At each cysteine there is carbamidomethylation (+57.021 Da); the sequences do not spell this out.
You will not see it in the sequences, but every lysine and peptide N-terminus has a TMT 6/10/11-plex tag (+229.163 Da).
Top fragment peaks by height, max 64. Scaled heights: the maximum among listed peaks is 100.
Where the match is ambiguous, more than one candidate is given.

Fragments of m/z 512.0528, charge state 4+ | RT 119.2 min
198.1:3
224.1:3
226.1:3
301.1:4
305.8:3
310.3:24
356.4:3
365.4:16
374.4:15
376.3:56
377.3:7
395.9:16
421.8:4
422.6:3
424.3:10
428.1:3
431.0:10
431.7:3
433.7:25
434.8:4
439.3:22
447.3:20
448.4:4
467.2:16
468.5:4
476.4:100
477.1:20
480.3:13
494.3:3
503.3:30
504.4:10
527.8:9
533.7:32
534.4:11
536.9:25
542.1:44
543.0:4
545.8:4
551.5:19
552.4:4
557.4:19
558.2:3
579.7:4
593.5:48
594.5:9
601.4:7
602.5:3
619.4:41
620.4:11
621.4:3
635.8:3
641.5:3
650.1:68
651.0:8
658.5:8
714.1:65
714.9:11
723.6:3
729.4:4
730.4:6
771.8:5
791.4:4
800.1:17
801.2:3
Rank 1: GHADIVHLLLQN[Deamidated]GAK (prob. 0.99)
Mods: deamidation on N12
Chemical formula: C86[13C]8H155N23[15N]2O25
Explained intensity: 66%
Cleavages seen: 9 of 14
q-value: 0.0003
Measured neutral mass: 2044.182 Da
Order not shown by the fragments: G1-H2, A3-I5, V6-H7, N12-G13
Peak assignments: 310.3 = y4++, 374.4 = y5++, 376.3 = y1+, 377.3 = y1+ iso1, 424.3 = b2+, 431.0 = y6++, 433.7 = b10+++, 447.3 = y2+, 448.4 = y2+ iso1, 467.2 = a3+, 476.4 = b11+++, 480.3 = b7++, 527.8 = b8-H2O++ or b13-H2O+++, 533.7 = b13+++, 536.9 = b8++, 593.5 = b9++, 601.4 = y4-H2O+, 602.5 = y4-H2O+ iso1, 619.4 = y4+, 620.4 = y4+ iso1, 650.1 = b10++, 714.1 = b11++, 723.6 = b5+, 729.4 = y5-H2O+, 730.4 = y5-NH3+, 800.1 = b13++

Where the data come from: The sample under study is from Homo sapiens. Protein digestion was performed with trypsin. Instrument: Orbitrap Fusion (fragmentation by CID). Fragments were measured at unit resolution, so match them within 0.5 m/z.